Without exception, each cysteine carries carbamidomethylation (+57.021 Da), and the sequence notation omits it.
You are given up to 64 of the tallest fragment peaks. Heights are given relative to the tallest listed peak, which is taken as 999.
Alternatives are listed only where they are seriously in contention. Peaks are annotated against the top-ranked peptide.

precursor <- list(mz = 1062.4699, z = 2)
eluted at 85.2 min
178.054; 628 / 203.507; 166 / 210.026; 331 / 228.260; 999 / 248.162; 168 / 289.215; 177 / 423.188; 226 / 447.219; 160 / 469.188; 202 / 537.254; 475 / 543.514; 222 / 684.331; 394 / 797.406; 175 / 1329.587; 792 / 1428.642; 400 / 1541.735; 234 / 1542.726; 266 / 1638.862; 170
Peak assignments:
248.162	y2+ +TK
537.254	y5+ +SSD
684.331	y6+ +F
797.406	y7+ +L
1329.587	y11+
1428.642	y12+ +V
1541.735	y13+ +I
423.188	b4+
1542.726	y13+ isotope
ID: GTYTCIVCDQELFSSDTK
Confidence in the match: 90%
Mods: only the fixed ones
Calculated mass: 2122.9187 Da
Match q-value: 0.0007
Observed mass: 2122.925 Da
Order not shown by the fragments: G1-T4, C8-E11, S14-D16, T17-K18

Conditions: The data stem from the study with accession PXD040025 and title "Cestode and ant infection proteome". The sample comes from Temnothorax nylanderi. The peptides come from proteins digested with trypsin. Spectra were recorded on Q Exactive HF using HCD fragmentation.